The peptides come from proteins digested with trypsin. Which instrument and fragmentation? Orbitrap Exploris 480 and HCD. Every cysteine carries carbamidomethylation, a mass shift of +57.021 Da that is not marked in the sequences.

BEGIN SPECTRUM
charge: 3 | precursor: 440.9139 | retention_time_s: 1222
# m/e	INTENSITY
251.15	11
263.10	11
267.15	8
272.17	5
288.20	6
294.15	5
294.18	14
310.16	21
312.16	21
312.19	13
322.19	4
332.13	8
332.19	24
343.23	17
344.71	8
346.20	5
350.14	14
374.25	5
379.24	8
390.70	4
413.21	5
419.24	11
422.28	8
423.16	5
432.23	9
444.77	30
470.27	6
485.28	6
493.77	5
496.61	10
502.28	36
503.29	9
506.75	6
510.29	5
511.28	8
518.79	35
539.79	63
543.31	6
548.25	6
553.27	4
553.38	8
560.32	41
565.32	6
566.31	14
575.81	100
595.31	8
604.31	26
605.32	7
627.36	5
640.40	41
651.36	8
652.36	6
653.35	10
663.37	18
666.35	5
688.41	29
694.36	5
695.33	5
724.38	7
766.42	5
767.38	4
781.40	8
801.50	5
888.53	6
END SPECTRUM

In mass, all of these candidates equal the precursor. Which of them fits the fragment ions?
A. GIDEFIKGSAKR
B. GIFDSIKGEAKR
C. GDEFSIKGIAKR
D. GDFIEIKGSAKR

Final answer: B, GIFDSIKGEAKR. The matched b and y ions number 2 for A, 10 for B, 1 for C and 3 for D.

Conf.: high
Labelled peaks:
374.25: y(3)
503.29: y(4)
560.32: y(5)
688.41: y(6)
344.71: y(6)^2
801.50: y(7)
888.53: y(8)
444.77: y(8)^2
502.28: y(9)^2
575.81: y(10)^2
485.28: y(4)-H2O
493.77: y(9)-NH3^2
332.13: int FDS-H2O
350.14: int FDS